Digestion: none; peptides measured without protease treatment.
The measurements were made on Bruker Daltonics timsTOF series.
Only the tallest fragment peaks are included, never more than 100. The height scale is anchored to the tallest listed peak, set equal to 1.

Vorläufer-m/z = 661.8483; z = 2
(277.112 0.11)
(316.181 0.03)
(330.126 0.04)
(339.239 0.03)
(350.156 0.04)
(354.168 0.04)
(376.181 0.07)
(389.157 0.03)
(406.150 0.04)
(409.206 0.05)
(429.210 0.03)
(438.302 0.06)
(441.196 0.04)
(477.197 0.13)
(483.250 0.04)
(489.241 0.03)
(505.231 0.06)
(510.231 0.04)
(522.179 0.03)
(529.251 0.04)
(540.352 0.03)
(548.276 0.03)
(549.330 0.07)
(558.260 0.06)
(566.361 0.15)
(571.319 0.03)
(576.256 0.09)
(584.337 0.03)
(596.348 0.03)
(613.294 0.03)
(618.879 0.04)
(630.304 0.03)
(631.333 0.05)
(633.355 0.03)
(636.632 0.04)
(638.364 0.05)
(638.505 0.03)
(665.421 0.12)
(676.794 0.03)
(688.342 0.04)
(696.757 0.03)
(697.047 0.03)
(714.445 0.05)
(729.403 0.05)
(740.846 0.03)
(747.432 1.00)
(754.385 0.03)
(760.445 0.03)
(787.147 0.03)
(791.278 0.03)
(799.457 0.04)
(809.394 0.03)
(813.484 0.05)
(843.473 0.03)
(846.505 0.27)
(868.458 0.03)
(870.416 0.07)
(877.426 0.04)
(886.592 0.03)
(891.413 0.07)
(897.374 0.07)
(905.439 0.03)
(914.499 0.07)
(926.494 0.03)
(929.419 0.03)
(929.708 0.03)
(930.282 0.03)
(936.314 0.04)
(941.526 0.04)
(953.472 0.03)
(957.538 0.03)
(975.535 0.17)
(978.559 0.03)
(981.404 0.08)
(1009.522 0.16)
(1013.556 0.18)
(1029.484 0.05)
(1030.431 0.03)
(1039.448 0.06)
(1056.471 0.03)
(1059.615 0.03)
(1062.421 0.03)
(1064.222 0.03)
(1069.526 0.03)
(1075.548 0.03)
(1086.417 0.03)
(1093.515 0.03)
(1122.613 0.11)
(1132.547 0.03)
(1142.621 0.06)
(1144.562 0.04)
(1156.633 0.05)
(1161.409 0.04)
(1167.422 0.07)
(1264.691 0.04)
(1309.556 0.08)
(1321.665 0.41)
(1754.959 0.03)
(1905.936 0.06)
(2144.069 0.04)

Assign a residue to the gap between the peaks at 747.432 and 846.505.
Between the peaks lies a gap of 99.073, matching valine (V), for which the residue mass is 99.068.

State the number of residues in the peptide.
The peptide has 11 residues.

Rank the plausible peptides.
AEFEVPKLVQY, probability 0.99

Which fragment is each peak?
339.239 = internal PKL, 376.181 = internal FEV, 409.206 = y3+, 438.302 = internal VPKL, 477.197 = b4+, 505.231 = internal EFEV, 548.276 = a5+, 558.260 = b5-H2O+, 566.361 = internal PKLVQ, 571.319 = b10++, 576.256 = b5+, 633.355 = y5-NH3+, 747.432 = y6+, 846.505 = y7+, 914.499 = b8+, 957.538 = y8-H2O+, 975.535 = y8+, 1013.556 = b9+, 1122.613 = y9+

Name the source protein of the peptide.
F-box/WD repeat-containing protein 8 (FBXW8, Q8N3Y1), residues 337 to 347.

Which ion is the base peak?
Peak at m/z 747.432, assigned y6+: the last 6 residues (PKLVQY), charge 1+.

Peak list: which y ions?
y3, y6, y7, y8 and y9.